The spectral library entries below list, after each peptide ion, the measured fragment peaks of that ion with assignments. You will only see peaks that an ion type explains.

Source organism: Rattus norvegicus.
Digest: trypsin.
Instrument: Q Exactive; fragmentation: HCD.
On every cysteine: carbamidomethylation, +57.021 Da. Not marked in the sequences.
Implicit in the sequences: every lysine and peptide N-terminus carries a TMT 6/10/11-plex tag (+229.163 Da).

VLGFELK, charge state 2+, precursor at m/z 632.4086
<120.0809, 36> = imm F
<230.1700, 100> = intact tag
<301.2431, 31> = a1
<329.2380, 60> = b1
<376.2759, 25> = y1
<442.3223, 25> = b2
<489.3587, 30> = y2
<499.3435, 14> = b3
<618.4024, 12> = y3
<646.4088, 5> = b4
<765.4689, 5> = y4
<775.4548, 24> = b5
<822.4915, 27> = y5
<935.5726, 20> = y6
Assignment confidence: firm, 99%

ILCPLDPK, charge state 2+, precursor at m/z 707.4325
<230.1702, 41> = intact tag
<274.1212, 1> = internal LC
<315.2593, 16> = a1
<326.1705, 3> = internal PLD
<343.2542, 28> = b1
<371.1743, 2> = internal LCP
<376.2753, 9> = y1
<428.3437, 2> = a2
<456.3381, 15> = b2
<473.3285, 100> = y2
<486.2019, 3> = internal CPLD
<588.3759, 8> = a3
<616.3691, 16> = b3
<798.4936, 8> = y5
<826.5058, 3> = b5
<941.5319, 32> = b6
<958.5258, 2> = y6
<1071.6104, 2> = y7
Assignment confidence: firm, 99%

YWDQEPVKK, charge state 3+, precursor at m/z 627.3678
<159.0915, 9> = imm W
<230.1698, 100> = intact tag
<365.2379, 21> = a1
<376.2751, 32> = y1
<393.2328, 40> = b1
<465.3300, 82> = y4++
<529.8516, 10> = y5++
<579.3124, 14> = b2
<585.3674, 20> = y6-NH3++
<593.8802, 42> = y6++
<651.3944, 15> = y7++
<694.3385, 76> = b3
<733.5317, 13> = y2
<744.4333, 40> = y8++
<752.9145, 9> = b8++
<822.3964, 23> = b4
<923.4438, 17> = a5
<929.6534, 38> = y4
<951.4397, 44> = b5
Assignment confidence: firm, 99%

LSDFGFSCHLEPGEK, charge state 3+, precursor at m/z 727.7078
<110.0712, 76> = imm H
<120.0806, 9> = imm F
<133.0425, 8> = imm C(cam)
<230.1699, 34> = intact tag
<343.2546, 8> = b1
<376.2752, 21> = y1
<545.3124, 24> = b3
<562.3379, 8> = y3
<659.3926, 100> = y4
<749.4009, 30> = b5
<770.4242, 10> = y5-H2O
<788.4313, 7> = y5
<868.4733, 7> = a6
<896.4703, 22> = b6
<901.5186, 9> = y6
<965.4918, 6> = b7-H2O
<983.4979, 34> = b7
<1115.5343, 9> = a8
<1143.5385, 30> = b8
Assignment confidence: firm, 99%

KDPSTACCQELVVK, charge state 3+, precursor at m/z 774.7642
<133.0430, 4> = imm C(cam)
<230.1696, 48> = intact tag
<351.7302, 100> = b2++
<376.2747, 51> = y1
<443.7724, 10> = b4++
<475.3434, 62> = y2
<485.2914, 5> = b5-H2O++
<494.2981, 11> = b5++
<529.8148, 5> = b6++
<574.4106, 42> = y3
<587.4265, 5> = b1
<609.8303, 14> = b7++
<687.4955, 30> = y4
<689.8434, 18> = b8++
<702.4538, 42> = b2
<753.8736, 24> = b9++
<798.5286, 5> = y5-H2O
<816.5365, 20> = y5
<818.3972, 38> = b10++
<874.9404, 16> = b11++
<927.5677, 11> = y6-NH3
<1058.6284, 5> = b6
<1104.6265, 4> = y7
Assignment confidence: firm, 99%